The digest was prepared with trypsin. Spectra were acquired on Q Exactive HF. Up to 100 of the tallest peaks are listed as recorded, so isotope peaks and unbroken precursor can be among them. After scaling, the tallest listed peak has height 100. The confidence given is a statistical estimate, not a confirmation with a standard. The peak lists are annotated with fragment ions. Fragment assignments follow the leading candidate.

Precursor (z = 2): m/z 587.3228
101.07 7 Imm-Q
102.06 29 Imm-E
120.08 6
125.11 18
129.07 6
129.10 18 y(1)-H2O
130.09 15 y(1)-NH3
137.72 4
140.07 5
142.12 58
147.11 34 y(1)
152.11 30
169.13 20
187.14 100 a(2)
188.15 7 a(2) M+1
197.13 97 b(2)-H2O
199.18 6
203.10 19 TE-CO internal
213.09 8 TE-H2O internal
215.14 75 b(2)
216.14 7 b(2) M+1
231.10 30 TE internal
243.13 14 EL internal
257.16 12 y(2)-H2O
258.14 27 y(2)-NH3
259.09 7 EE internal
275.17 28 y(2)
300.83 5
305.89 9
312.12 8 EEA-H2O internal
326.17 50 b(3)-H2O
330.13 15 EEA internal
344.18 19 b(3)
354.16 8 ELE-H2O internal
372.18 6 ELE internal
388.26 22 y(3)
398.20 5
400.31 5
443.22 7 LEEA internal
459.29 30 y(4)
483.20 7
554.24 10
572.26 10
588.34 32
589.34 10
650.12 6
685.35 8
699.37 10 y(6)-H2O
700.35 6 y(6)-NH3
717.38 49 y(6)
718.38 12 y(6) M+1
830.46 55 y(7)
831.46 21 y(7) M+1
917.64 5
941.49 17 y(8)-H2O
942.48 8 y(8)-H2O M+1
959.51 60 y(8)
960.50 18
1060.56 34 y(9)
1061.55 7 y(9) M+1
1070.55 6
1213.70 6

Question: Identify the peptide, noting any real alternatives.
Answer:
#1 LTELEEALQK (confidence 99%)

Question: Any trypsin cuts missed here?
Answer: No missed cleavages.

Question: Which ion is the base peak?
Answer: Ion a(2) is the peak at m/z 187.14: the first 2 residues (LT), charge 1+, minus CO.